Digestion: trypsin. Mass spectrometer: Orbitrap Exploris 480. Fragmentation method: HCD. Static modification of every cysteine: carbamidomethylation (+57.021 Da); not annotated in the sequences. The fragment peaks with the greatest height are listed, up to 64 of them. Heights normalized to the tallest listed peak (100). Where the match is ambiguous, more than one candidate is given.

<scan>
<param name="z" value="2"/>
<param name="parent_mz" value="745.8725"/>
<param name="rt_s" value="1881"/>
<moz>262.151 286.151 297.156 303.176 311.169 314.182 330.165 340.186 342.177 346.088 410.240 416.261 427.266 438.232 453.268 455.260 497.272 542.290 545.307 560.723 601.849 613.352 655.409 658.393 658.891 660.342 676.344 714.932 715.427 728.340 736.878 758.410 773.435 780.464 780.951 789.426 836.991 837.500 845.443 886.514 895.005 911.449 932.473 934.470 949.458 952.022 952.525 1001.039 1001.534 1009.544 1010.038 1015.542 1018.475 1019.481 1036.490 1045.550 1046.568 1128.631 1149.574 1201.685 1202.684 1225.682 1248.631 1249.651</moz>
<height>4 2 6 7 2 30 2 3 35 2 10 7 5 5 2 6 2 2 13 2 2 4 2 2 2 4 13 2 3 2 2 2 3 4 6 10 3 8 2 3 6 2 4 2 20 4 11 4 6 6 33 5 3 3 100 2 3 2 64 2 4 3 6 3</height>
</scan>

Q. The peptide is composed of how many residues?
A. 13 residues.

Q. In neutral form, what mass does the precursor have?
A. Mass (neutral) 1489.730 Da, computed as (m/z − 1.00728) × 2.

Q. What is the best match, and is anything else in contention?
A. GANVISCLMEIQR
Confidence in the match: 99%

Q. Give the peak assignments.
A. 286.15 (y2-NH3), 303.18 (y2), 314.18 (a4), 342.18 (b4), 416.26 (y3), 427.27 (a5), 438.23 (b5-NH3), 455.26 (b5), 542.29 (b6), 545.31 (y4), 676.34 (y5), 789.43 (y6), 949.46 (y7), 1018.48 (y8-H2O), 1019.48 (y8-H2O+i), 1036.49 (y8), 1149.57 (y9), 1248.63 (y10)

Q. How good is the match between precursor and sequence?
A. With a calculated m/z of 745.8763, the error comes to -5.1 ppm.

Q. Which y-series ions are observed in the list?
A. y2, y3, y4, y5, y6, y7, y8, y9 and y10.

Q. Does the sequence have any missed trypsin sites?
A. No missed cleavages.